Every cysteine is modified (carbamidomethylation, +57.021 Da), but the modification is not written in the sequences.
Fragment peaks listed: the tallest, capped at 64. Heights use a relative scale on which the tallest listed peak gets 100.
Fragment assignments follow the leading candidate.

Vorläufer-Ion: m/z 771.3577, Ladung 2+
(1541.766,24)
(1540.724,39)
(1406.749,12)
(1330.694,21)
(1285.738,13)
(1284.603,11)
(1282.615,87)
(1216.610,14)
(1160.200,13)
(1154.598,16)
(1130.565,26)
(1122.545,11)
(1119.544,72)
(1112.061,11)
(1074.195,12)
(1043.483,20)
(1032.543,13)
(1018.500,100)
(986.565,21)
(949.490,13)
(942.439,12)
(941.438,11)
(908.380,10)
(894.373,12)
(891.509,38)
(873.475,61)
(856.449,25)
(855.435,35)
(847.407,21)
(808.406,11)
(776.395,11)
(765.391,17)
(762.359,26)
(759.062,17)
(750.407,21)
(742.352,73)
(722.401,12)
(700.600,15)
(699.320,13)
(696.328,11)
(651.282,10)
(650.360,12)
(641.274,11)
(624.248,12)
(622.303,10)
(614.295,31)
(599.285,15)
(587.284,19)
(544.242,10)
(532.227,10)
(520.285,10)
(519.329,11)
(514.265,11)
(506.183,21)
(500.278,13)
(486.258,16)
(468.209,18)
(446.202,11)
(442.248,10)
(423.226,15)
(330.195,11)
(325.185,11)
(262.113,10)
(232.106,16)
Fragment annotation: {"614.295": "y4", "742.352": "y5", "855.435": "y6", "1018.500": "y7", "1119.544": "y8", "1282.615": "y9", "762.359": "p-H2O^2+"}
Putative IDs:
- CVYTYIQEFYR [0.99]
Mods: only the fixed ones | Formula: C72H100N16O20S | Theoretical neutral mass: 1540.7021 Da | Matched intensity: 32% | Bond coverage: 6 of 10 | Source protein: Isoform B2 of Smoothelin (SMTN, P53814-5) | Position in protein: 892-902 | Protein's organism: Homo sapiens | Observed mass: 1540.701 Da | Residues the ladder does not order: C1-V2, E8-R11

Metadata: Sample source (organism): Homo sapiens. Protease used: trypsin. Measurements were performed with timsTOF Pro as the instrument. Note that fragments of known charge are reported as if singly charged.